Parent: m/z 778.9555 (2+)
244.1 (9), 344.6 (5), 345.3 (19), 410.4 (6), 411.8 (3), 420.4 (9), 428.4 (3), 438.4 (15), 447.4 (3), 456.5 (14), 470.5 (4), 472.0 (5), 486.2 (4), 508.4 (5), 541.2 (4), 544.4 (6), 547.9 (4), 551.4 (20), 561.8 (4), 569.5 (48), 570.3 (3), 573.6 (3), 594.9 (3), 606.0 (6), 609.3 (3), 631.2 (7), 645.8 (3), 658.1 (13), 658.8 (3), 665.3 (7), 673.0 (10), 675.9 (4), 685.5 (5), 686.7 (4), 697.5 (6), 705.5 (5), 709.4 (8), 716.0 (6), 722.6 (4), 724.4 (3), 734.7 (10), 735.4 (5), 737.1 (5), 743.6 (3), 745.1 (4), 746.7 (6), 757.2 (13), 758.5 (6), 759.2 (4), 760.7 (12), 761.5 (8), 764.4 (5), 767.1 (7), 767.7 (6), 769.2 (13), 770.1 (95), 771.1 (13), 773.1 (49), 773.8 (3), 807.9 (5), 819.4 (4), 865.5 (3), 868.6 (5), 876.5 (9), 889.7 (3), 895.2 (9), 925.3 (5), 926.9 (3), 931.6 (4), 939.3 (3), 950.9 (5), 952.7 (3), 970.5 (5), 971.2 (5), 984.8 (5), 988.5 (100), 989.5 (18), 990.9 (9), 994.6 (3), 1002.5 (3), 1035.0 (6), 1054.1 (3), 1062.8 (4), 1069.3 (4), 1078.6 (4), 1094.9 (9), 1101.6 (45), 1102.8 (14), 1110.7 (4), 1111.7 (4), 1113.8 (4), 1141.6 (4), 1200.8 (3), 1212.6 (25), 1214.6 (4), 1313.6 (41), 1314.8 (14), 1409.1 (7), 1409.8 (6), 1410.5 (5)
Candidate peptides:
  AGITILPLFSQATPK (secure)
PTMs: none | Molecular formula: C73H121N17O20 | Error: -0.6 ppm | Share of listed intensity explained: 52% | Bond coverage: 8 of 14 | Peptide ends: one end was not made by the enzyme
Peaks accounted for:
y2	244.1
y3	345.3
y5	544.4
y6	631.2
y9	988.5
y10	1101.6
y11	1214.6
b5	456.5
b6	569.5
b11	1141.6
b12	1212.6
b13	1313.6
y9-H2O	970.5
b5-H2O	438.4
a6	541.2
b6-H2O or y10++	551.4
precursor-H2O++	770.1
b6 iso1	570.3
y9 iso1	989.5
y10 iso1	1102.8
b13 iso1	1314.8

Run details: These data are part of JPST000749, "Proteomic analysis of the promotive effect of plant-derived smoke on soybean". Recorded for this sample: organism: Glycine max (soybean). For digestion, trypsin was used. Spectra from LTQ Orbitrap. MS2 resolution: low (0.5 m/z tolerance).